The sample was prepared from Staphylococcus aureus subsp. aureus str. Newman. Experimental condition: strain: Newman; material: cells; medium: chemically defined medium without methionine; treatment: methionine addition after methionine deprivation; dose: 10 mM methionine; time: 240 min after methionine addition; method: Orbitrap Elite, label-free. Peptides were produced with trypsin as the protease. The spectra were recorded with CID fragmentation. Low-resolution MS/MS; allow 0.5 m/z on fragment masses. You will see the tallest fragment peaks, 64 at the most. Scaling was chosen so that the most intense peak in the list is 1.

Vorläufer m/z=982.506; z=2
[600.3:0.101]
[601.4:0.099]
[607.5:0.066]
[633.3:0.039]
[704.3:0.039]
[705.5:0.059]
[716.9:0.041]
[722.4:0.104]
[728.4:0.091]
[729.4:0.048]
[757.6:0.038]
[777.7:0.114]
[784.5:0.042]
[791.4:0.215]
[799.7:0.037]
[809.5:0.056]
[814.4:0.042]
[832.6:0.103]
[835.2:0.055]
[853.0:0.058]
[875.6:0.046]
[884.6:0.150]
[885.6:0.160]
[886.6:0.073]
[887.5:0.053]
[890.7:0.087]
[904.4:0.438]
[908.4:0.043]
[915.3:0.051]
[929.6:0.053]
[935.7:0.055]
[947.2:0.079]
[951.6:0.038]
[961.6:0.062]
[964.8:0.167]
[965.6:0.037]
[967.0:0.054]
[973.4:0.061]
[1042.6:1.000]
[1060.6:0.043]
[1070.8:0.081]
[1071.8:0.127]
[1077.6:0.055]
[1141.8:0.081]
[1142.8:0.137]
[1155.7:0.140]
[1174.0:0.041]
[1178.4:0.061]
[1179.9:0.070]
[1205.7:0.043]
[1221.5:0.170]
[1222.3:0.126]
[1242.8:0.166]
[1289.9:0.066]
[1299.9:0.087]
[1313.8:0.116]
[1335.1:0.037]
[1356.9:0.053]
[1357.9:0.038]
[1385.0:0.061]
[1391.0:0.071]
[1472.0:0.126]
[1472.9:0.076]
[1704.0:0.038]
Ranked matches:
1. [+57.0215]-YGNTSAASIPLSIDQELK 0.30
Precursor neutral mass: 1962.997 Da
Peak annotations: 832.6 is y7, 1042.6 is y9, 1155.7 is y10, 1242.8 is y11, 1313.8 is y12, 1385.0 is y13, 1472.0 is y14, 722.4 is b7, 809.5 is b8, 728.4 is y6-17, 814.4 is y7-18, 633.3 is b6-18, 705.5 is b7-17, 791.4 is b8-18, 904.4 is b9-18, 729.4 is y6-17 13C, 1472.9 is y14 13C